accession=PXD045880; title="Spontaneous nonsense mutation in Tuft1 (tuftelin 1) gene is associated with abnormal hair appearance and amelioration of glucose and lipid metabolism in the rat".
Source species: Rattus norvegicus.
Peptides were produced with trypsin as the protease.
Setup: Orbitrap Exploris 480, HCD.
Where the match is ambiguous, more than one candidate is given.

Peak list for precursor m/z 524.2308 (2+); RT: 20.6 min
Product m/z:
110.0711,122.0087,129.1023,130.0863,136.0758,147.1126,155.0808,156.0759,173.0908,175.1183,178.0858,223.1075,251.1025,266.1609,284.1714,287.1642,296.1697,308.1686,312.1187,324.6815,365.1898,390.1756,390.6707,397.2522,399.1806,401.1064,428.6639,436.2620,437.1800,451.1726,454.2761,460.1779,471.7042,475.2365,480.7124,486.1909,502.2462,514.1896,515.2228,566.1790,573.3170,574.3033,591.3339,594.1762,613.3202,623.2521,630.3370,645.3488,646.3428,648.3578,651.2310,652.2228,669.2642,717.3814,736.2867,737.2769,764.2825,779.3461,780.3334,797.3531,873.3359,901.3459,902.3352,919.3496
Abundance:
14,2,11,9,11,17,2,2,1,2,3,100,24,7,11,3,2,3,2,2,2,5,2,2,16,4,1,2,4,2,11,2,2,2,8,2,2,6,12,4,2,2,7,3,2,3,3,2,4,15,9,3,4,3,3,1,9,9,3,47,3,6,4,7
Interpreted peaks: {"147.1126": "y1+", "284.1714": "y2+", "397.2522": "y3+", "454.2761": "y4+", "591.3339": "y5+", "296.1697": "y5++", "648.3578": "y6+", "324.6815": "y6++", "797.3531": "y7+", "399.1806": "y7++", "480.7124": "y8++", "251.1025": "b2+", "594.1762": "b5+", "764.2825": "b7+", "901.3459": "b8+", "451.1726": "b8++", "129.1023": "y1-H2O+", "130.0863": "y1-NH3+", "266.1609": "y2-H2O+", "574.3033": "y5-NH3+", "780.3334": "y7-NH3+", "390.6707": "y7-NH3++", "223.1075": "a2+", "736.2867": "a7+", "515.2228": "parent-H2O++", "308.1686": "int. HGI", "365.1898": "int. GHGI", "401.1064": "int. C(mmts)GHG", "110.0711": "immonium H", "136.0758": "immonium Y"}
Peptide: SYC(mmts)GHGIHK
Probability correct: 99%
PTMs: methylthio (MMTS) blocking on C3 | Error: +4.2 ppm | Explained intensity: 77% | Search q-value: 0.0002 | Source protein: Methionine aminopeptidase (Metap1, D3ZE72) | Order not shown by the fragments: none